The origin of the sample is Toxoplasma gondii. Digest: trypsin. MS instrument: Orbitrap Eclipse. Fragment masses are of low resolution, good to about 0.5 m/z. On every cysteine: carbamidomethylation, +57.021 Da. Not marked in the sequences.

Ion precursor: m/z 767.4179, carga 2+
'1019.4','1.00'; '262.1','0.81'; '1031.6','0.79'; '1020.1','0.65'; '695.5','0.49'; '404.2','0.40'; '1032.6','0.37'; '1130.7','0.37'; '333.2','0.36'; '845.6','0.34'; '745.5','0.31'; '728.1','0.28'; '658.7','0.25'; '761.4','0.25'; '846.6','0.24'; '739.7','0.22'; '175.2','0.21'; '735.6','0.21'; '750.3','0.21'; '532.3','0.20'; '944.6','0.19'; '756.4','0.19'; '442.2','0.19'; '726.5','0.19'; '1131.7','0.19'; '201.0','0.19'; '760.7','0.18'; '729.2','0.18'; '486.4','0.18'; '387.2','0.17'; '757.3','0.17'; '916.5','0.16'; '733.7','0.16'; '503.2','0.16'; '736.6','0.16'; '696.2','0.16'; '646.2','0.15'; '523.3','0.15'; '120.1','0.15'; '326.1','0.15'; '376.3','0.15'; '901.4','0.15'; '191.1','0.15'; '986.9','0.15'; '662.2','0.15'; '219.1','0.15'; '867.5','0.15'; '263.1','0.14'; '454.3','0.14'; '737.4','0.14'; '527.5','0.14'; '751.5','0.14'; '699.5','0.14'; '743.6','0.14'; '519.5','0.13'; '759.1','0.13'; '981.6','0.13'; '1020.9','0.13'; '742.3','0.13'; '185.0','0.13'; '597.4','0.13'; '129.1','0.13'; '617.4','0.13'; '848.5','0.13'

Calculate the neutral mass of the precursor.
M = (m/z − 1.00728) × 2 = 1532.821 Da.

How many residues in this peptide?
The peptide has 14 residues.

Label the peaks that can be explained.
120.1 -> imm. F | 191.1 -> a2+ | 219.1 -> b2+ | 333.2 -> b3+ | 376.3 -> a4+ | 387.2 -> b4-NH3+ | 404.2 -> b4+ | 503.2 -> b5+ | 532.3 -> y4+ | 658.7 -> y12++ | 845.6 -> y7+ | 846.6 -> y7+ isotope | 944.6 -> y8+ | 1031.6 -> y9+ | 1032.6 -> y9+ isotope | 1130.7 -> y10+

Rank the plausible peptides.
AFNAVSVAELEQKK (prob. 0.99)

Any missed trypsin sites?
Missed sites: 1, after K13.

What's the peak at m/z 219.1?
The peak at m/z 219.1 comes from b2+, that is, the first 2 residues (AF), charge 1+.